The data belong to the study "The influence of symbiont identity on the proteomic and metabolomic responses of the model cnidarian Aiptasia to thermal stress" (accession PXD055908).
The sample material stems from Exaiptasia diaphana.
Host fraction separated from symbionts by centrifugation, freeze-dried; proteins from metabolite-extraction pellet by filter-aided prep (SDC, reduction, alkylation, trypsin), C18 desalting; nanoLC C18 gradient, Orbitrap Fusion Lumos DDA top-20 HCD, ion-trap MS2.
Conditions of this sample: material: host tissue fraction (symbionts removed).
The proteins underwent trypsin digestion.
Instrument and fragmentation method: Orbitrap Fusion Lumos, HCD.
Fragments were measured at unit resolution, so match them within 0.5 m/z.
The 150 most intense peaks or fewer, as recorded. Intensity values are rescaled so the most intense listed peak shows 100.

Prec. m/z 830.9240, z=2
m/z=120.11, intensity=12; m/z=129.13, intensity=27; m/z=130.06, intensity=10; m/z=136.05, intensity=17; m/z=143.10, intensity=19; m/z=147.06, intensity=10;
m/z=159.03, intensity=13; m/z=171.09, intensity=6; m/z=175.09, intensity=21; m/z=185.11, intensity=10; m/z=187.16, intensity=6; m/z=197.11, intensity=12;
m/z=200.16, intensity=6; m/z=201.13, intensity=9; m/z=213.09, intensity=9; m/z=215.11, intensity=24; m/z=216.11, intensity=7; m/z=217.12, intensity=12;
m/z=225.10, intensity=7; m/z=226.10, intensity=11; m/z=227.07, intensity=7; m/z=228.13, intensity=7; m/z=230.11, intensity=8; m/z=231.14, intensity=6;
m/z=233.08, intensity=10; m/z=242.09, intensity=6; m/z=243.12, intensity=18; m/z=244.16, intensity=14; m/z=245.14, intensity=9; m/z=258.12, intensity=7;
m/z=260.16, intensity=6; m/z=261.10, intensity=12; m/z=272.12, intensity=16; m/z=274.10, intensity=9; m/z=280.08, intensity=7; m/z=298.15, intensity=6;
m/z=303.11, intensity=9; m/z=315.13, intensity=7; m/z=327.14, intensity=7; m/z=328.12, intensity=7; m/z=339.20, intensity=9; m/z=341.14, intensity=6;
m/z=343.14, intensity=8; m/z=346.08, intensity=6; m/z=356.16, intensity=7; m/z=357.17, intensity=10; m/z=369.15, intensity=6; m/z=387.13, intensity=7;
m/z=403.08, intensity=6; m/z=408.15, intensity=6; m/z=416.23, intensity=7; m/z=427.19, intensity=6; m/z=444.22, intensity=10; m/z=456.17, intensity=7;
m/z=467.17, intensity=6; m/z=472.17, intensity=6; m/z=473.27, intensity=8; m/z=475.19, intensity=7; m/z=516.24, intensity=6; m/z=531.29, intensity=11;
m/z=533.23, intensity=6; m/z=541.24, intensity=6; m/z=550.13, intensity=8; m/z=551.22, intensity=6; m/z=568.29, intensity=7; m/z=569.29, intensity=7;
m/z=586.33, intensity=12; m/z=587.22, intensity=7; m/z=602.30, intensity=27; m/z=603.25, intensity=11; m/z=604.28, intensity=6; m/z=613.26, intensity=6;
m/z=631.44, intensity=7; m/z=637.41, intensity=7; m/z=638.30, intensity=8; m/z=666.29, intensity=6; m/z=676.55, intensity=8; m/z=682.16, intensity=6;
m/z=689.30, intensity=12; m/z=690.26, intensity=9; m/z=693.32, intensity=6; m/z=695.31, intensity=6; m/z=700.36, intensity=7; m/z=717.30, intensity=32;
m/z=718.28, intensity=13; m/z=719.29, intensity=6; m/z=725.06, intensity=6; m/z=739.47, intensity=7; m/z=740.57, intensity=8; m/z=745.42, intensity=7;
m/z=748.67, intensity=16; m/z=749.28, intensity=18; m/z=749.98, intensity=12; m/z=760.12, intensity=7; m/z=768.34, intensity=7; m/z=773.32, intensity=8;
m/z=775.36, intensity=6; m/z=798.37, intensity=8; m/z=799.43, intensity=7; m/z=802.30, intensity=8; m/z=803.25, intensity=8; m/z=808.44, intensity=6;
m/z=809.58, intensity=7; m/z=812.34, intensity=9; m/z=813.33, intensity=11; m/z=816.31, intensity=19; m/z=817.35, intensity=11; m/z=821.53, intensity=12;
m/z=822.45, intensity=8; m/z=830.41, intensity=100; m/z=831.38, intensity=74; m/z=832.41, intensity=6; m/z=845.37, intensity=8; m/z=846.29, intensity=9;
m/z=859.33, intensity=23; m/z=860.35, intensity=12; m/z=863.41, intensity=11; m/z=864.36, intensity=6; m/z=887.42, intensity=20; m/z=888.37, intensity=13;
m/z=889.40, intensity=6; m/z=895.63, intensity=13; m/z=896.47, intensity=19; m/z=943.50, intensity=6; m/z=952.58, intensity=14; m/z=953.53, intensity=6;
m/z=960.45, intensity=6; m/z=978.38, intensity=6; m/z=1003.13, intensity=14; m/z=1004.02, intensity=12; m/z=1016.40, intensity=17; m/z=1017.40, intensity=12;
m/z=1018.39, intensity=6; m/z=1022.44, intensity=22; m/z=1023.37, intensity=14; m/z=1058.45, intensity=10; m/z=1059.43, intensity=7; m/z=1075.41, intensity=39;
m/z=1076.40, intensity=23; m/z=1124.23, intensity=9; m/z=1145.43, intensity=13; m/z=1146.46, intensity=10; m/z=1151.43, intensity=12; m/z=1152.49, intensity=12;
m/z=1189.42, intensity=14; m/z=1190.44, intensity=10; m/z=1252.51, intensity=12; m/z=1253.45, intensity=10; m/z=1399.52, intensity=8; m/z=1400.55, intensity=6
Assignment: SALAENPDNYGLLQR
Reliability: 99%
Close rivals: n/a
Bonds covered: 10 of 14
Ions assigned:
136.05 → imm Y
159.03 → b2
175.09 → y1
272.12 → b3
303.11 → y2
315.13 → a4
343.14 → b4
416.23 → y3
444.22 → a5
472.17 → b5
586.33 → y5 or b6
666.29 → b7-NH3
749.28 → y6
798.37 → b8
821.53 → precursor-H2O++
863.41 → y7
864.36 → y7 isotope
978.38 → y8
1058.45 → b10-NH3 or y9-NH3
1075.41 → y9 or b10
1189.42 → y10
1190.44 → y10 isotope